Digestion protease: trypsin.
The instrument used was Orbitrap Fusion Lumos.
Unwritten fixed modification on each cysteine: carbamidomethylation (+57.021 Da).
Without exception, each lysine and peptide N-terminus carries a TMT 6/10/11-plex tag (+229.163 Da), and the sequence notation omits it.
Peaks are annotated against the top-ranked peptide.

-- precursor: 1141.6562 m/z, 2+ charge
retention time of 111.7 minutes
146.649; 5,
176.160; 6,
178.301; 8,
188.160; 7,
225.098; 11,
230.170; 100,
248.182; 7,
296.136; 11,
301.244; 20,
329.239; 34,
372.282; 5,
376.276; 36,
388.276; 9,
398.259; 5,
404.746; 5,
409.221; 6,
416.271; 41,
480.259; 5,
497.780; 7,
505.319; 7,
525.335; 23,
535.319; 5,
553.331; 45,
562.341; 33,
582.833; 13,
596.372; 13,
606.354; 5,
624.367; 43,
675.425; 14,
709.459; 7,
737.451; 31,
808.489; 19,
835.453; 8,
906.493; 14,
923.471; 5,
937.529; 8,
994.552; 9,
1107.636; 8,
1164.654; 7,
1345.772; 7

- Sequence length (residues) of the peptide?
  18 residues in total.

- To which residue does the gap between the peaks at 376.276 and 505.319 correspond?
  Difference 129.043, in line with glutamate (E) (residue mass 129.043).

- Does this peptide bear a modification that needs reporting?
  None to report.

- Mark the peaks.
  376.276 → y1+
505.319 → y2+
562.341 → y3+
675.425 → y4+
835.453 → y5+
906.493 → y6+
1345.772 → y11+
329.239 → b1+
416.271 → b2+
553.331 → b3+
624.367 → b4+
737.451 → b5+
808.489 → b6+
937.529 → b7+
994.552 → b8+
1107.636 → b9+
1164.654 → b10+
582.833 → b10++
398.259 → b2-H2O+
535.319 → b3-H2O+
606.354 → b4-H2O+
301.244 → a1+
388.276 → a2+
525.335 → a3+
596.372 → a4+
709.459 → a5+
225.098 → SH internal
296.136 → SHA internal
409.221 → SHAL internal
230.170 → whole tag

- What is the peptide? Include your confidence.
  VSHALAEGLGVIACIGEK (confidence 0.99)

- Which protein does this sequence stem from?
  Triosephosphate isomerase (Tpi1, P17751), residues 114 to 131.